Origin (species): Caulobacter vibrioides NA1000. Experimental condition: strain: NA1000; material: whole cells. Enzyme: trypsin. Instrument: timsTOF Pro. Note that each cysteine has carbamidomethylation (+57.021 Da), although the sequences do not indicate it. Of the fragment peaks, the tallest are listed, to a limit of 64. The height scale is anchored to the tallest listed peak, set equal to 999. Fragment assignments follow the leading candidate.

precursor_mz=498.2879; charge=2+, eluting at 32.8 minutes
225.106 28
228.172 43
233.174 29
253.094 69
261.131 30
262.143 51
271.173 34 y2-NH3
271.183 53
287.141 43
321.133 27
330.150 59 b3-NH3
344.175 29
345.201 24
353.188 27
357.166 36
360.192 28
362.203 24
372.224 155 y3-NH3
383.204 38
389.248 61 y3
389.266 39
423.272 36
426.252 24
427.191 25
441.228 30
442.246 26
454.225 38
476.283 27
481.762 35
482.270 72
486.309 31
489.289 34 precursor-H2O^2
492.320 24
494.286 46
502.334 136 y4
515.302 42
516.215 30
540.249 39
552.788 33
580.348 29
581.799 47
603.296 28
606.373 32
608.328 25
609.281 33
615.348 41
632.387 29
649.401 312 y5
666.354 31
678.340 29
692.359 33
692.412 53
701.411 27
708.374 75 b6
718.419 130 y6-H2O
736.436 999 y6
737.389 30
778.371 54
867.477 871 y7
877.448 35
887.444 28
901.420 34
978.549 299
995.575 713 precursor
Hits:
#1 KMSFITLR | 99%
Formula: C45H78N12O11S
Calculated mass: 994.5634 Da
Precursor mass error: -2.1 ppm
Matched intensity: 63%
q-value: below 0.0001
Protein's organism: Caulobacter vibrioides
Observed mass: 994.561 Da